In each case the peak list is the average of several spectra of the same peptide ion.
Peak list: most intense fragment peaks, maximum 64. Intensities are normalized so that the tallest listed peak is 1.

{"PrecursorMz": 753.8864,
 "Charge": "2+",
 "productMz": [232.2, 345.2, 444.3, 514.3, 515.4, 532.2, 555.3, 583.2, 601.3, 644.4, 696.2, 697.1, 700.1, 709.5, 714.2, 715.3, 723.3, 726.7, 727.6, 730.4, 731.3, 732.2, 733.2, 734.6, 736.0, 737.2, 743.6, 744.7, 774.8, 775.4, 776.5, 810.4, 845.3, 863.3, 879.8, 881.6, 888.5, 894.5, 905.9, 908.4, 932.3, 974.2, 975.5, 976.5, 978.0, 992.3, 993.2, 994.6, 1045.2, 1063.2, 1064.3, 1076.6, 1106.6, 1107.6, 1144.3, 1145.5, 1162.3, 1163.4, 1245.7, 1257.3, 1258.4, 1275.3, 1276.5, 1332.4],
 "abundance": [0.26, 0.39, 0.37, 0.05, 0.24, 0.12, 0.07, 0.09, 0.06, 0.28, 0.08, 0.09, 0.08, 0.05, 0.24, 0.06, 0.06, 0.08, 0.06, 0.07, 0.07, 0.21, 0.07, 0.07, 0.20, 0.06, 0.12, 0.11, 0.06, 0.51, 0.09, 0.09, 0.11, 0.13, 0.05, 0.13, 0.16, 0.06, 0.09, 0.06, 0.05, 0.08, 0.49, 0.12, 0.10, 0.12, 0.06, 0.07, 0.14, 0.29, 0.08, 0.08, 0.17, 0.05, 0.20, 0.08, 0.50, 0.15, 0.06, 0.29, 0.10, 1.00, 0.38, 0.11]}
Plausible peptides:
* ATDLMSIMEAVLGR | very high, 99%
Modifications: none
Molecular formula: C63H111N17O21S2
Calculated mass: 1505.7582 Da
Order taken from the database: A1-L4
Labelled peaks:
ion	m/z
y7	775.4
b11	1162.3
y9	975.5
y3	345.2
y4	444.3
y6	644.4
y2	232.2
b7-H2O	714.2
y5	515.4
b7	732.2
y10	1106.6
y8	888.5
b11 isotope	1163.4
b8	863.3
b5	532.2
b9	992.3
y9 isotope	976.5
b13	1332.4
b8-H2O	845.3
y7 isotope	776.5
b7 isotope	733.2
b7-H2O isotope	715.3
b6-H2O	601.3
b9 isotope	993.2
b5-H2O	514.3
y10 isotope	1107.6
y13-H2O++	709.5

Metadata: Origin (species): Rattus norvegicus. For these spectra the fragmentation method was CID. Fragment tolerance: 0.5 m/z.